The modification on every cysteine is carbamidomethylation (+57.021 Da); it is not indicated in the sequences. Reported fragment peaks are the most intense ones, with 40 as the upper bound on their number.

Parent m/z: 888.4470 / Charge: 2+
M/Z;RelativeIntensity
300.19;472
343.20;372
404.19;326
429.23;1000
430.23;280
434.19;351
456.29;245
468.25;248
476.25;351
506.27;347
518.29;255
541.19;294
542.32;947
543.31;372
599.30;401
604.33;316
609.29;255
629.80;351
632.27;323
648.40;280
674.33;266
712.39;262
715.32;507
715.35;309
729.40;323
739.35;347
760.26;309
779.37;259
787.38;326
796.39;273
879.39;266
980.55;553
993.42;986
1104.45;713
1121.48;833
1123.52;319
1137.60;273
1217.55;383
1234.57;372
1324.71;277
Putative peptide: SVLELLQDYSETHNK 0.90
Modified residues: none; Calculated mass: 1774.8737 Da; Precursor mass error: +3.2 ppm; Share of listed intensity explained: 41%; Neutral mass: 1774.879 Da; Order taken from the database: S1-L3, D8-Y9, S10-K15
Fragment matches:
- 300.19: b3
- 429.23: b4
- 542.32: b5
- 674.33: y11++
- 715.32: y6
- 993.42: y8
- 1104.45: y9-NH3
- 1121.48: y9
- 1217.55: y10-NH3
- 1234.57: y10

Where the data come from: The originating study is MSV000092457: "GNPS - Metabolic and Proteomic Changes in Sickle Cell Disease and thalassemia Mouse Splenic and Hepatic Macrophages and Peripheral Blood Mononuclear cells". In terms of species, the sample is from Mus musculus. The sample: material: spleen macrophages; health: beta-thalassemia; genotype: Hbbth3/+ (heterozygous beta1/beta2 globin deletion). The digest was prepared with trypsin. The mass spectrometer was timsTOF Pro 2.